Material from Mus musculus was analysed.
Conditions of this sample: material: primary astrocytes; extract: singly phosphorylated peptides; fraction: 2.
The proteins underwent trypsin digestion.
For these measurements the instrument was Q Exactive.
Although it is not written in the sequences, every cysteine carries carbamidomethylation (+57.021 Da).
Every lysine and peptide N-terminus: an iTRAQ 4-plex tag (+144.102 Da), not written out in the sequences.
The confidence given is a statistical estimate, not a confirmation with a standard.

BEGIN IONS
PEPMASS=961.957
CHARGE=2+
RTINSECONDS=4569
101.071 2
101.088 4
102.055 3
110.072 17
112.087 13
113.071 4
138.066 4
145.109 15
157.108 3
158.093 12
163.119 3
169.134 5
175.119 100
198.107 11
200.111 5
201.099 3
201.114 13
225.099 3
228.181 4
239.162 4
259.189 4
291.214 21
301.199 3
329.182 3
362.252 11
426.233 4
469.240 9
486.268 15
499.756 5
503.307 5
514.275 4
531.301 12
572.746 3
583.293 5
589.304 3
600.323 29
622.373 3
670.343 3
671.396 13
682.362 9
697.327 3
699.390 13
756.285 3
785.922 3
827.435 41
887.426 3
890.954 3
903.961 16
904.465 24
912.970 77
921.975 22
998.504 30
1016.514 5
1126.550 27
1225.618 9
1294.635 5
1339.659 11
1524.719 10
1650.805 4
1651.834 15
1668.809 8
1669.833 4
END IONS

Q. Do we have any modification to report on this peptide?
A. Yep: phosphorylation on S4.

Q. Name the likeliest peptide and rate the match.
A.
#1 RTES(ph)VPSDINNPVDR 0.99

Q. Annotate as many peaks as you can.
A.
- 102.055: imm. E
- 112.087: imm. R-NH3
- 145.109: cleaved tag
- 157.108: y1-H2O
- 158.093: y1-NH3
- 175.119: y1
- 469.240: y4-NH3
- 486.268: y4
- 499.756: b8-H3PO4^2
- 503.307: a3
- 514.275: b3-NH3
- 531.301: b3
- 600.323: b4-H3PO4
- 670.343: b11-H3PO4^2
- 697.327: y6-NH3
- 699.390: b5-H3PO4
- 827.435: y7
- 912.970: parent-H3PO4^2
- 998.504: b8-H3PO4
- 1126.550: y10
- 1225.618: y11
- 1294.635: y12-H3PO4
- 1524.719: y14-H3PO4

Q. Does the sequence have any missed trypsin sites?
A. The sequence shows 1: after R1.

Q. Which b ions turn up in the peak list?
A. b3.